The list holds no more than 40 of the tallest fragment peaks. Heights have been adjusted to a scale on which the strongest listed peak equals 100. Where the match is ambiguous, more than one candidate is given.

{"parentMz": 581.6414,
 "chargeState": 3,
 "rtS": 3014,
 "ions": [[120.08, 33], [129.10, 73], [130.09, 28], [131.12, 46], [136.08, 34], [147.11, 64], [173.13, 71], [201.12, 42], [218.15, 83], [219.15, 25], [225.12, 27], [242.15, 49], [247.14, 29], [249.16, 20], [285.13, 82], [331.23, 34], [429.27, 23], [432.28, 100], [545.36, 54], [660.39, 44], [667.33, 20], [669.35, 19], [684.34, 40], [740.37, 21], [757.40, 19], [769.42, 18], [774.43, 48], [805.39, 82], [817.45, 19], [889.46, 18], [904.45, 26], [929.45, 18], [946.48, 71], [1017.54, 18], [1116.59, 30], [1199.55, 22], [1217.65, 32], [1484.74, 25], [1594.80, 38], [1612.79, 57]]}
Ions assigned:
| m/z | ion |
|---|---|
| 147.11 | y1 |
| 218.15 | y2 |
| 331.23 | y3 |
| 432.28 | y4 |
| 545.36 | y5 |
| 660.39 | y6 |
| 774.43 | y7 |
| 889.46 | y8 |
| 946.48 | y9 |
| 1116.59 | y11 |
| 1217.65 | y12 |
| 242.15 | b2 |
| 684.34 | b6 |
| 129.10 | y1-18 |
| 130.09 | y1-17 |
| 201.12 | y2-17 |
| 929.45 | y9-17 |
| 1484.74 | y14-17 |
| 1612.79 | y15-17 |
| 225.12 | b2-17 |
| 667.33 | b6-17 |
| 285.13 | int. FH |
Ranking:
#1 IQFHTGLGDNDITLAK (99%)
Calculated monoisotopic mass: 1741.8999 Da
Precursor mass error: +1.4 ppm
Bond coverage: 13 of 15
Source protein: Glutamine synthetase (SMACR_07837, A0A8S8ZSJ5)
Protein positions: 269-284
Neutral mass: 1741.902 Da
Termini: one end was not made by the enzyme

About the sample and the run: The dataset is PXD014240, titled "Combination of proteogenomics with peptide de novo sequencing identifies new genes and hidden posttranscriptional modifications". Taxonomy: Sordaria macrospora. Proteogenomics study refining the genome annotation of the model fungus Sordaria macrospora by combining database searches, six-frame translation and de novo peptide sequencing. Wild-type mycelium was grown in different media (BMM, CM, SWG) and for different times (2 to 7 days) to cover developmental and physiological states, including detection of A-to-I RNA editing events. Sample conditions: strain: R19027 (wild type); genotype: wild type; genome: PRJNA391581; material: mycelium; time: 7 days; medium: BMM liquid medium; method: trypsin digestion, pH 8. The digesting enzyme was trypsin.